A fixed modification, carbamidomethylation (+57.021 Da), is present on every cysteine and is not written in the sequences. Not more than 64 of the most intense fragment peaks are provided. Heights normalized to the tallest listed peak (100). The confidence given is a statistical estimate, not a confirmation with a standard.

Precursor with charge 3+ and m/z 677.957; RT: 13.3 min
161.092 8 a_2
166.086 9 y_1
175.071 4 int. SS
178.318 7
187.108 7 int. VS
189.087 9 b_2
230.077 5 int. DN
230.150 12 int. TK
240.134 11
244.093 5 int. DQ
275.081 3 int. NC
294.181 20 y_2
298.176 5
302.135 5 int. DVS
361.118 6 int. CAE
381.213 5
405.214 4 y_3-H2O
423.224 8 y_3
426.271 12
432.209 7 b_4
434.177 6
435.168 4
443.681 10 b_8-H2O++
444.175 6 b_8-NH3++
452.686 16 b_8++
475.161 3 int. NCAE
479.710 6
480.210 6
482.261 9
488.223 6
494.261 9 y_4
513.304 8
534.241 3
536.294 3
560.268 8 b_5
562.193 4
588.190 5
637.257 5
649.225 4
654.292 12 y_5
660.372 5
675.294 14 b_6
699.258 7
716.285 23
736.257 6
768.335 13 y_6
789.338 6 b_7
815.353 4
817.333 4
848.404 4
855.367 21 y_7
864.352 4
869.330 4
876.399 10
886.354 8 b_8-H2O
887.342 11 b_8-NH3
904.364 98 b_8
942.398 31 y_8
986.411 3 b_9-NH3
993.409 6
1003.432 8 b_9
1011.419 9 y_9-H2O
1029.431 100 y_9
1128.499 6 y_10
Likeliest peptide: STKDQDNDVSSSNCAEKF (99%)
Calculated monoisotopic mass: 2030.8487 Da; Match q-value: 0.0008; Protein: Ficolin-1 (FCN1, O00602); Location: 257-274; Observed mass: 2030.849 Da

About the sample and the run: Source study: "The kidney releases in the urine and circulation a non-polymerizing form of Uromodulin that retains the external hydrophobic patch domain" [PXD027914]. Derived from Homo sapiens. Recorded for this sample: method: Orbitrap Fusion Lumos, chymotrypsin digest, EThcD. Protease for the digest: chymotrypsin. Tandem mass spectra were obtained by HCD.